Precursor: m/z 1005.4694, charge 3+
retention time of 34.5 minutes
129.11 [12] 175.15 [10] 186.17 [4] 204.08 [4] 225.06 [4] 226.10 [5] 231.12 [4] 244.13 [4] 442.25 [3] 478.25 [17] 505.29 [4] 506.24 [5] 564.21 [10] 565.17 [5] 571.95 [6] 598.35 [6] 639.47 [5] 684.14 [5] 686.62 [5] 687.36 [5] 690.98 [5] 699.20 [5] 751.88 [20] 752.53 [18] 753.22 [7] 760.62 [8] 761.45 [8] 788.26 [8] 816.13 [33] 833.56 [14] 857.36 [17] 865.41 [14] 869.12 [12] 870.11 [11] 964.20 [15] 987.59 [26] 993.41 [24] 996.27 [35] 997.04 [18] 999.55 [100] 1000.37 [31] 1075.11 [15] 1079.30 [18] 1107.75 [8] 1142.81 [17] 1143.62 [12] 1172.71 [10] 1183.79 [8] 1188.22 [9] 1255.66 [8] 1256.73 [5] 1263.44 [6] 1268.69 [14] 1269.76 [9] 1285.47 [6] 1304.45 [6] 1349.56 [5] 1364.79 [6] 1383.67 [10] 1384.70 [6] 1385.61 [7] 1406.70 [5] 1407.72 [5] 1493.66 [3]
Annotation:
175.15,y1
478.25,y4
865.41,y8
1349.56,y13
1406.70,y14
1493.66,y15
816.13,y16 2+
1079.30,y20 2+
225.06,b2
857.36,b7
571.95,b9 2+
1255.66,b10
1383.67,b11
1075.11,b19 2+
1268.69,b23 2+
999.55,prec-H2O 3+
1256.73,b10 iso1
1384.70,b11 iso1
1407.72,y14 iso1
Leading candidate: SHRTEMDWVLKHSGPNSADSANDGFVR isolated at M+1
Match confidence: tentative
Measured neutral mass: 3013.386 Da (M+1 peak)

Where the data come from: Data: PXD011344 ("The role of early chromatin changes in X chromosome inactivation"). The sample was prepared from Mus musculus. The sample: strain: TX1072 female embryonic stem cell line or derived clone; material: embryonic stem cell nuclear extract; extract: anti-FLAG immunoprecipitation, on-bead digest. Digestion of the proteins employed trypsin. The instrument was Orbitrap Fusion, and the fragmentation method was HCD. Fragment masses are of low resolution, good to about 0.5 m/z.